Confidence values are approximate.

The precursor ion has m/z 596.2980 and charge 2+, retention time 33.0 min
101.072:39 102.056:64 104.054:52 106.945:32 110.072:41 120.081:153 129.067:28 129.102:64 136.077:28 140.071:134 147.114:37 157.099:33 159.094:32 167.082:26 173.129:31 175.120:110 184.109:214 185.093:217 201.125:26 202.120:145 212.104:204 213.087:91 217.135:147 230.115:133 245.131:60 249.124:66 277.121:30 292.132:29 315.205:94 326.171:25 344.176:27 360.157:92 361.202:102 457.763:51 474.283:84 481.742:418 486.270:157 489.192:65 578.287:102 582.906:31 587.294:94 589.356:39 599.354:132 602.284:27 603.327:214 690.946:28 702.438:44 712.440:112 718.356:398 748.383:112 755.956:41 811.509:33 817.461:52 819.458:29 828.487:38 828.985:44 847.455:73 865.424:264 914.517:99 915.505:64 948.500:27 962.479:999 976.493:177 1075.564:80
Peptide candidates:
1. QTPFDEIWR - very high
Mods: none
Monoisotopic mass: 1190.5720 Da
Intensity explained: 58%
Bonds covered: 7 of 8
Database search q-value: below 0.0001
Protein match: Coenzyme PQQ synthesis protein E (DEACI_2421, A0A8S0VXB5)
Taxon: Acididesulfobacillus acetoxydans
Measured neutral mass: 1190.581 Da
Marked peaks: y1 175.120, y2 361.202, y3 474.283, y4 603.327, y5 718.356, y6 865.424, y7 962.479, y7++ 481.742, b2 230.115, y2-NH3 344.176, b2-H2O 212.104, b2-NH3 213.087, a1 101.072, a2 202.120, p-H2O++ 587.294, int PF-CO 217.135, int PF 245.131, int PFD 360.157, int PFDEI 602.284, E immonium 102.056, F immonium 120.081, W immonium 159.094
Apparently also in the isolation window: FFRPAEVEVLLGNPAK/3 at m/z 596.34, with y1 147.114, y3 315.205, y5 486.270, y6 599.354, y7 712.440, b6 748.383, y8 811.509, b7 847.455, b8 976.493, b9 1075.564

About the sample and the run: The sample was prepared from Acididesulfobacillus acetoxydans. Digested with trypsin. Spectra were acquired by HCD fragmentation; the instrument was Orbitrap Exploris 480.